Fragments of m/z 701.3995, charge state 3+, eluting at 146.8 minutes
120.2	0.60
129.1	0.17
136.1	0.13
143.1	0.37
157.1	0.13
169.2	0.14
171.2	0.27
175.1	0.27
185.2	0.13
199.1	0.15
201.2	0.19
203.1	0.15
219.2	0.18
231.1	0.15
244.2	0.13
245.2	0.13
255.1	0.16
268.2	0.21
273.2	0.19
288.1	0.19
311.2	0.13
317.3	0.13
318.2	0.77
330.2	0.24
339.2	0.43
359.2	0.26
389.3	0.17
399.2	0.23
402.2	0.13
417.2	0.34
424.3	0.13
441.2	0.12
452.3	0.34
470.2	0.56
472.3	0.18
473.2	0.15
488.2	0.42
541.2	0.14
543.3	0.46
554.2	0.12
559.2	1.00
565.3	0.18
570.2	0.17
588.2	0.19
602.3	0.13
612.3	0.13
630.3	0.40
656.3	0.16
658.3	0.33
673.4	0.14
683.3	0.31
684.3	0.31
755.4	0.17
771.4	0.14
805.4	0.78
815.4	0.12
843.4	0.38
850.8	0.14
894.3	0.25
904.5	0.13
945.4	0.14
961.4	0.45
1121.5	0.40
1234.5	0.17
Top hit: AVFVPGLAILC(cam)GVFDALAIR
Confidence: 99%
PTMs: carbamidomethylation on C11 | Formula: C99H160N24O24S | Calculated monoisotopic mass: 2101.1758 Da | Precursor mass error: +0.4 ppm | Share of listed intensity explained: 43% | Bonds covered: 14 of 19 | Neutral mass: 2101.177 Da | Stretches of unproven order: A1-F3, P5-A8
Ion assignments: 120.2 [imm. F], 143.1 [a2], 157.1 [y1-H2O], 175.1 [y1], 288.1 [y2], 318.2 [b3], 359.2 [y3], 399.2 [b4-H2O], 417.2 [b4], 472.3 [y4], 543.3 [y5], 656.3 [a7], 658.3 [y6], 755.4 [b8], 771.4 [b15-H2O^2+], 805.4 [y7], 843.4 [y16^2+], 904.5 [y8], 961.4 [y9], 1121.5 [y10], 1234.5 [y11]

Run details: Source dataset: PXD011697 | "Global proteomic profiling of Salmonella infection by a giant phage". Sample source (organism): Salmonella phage SPN3US. Experimental condition: material: cells; medium: M9CA medium with glucose. Digestion: trypsin. These spectra were measured on Orbitrap Fusion Lumos. The fragment scans are low resolution (about ±0.5 m/z).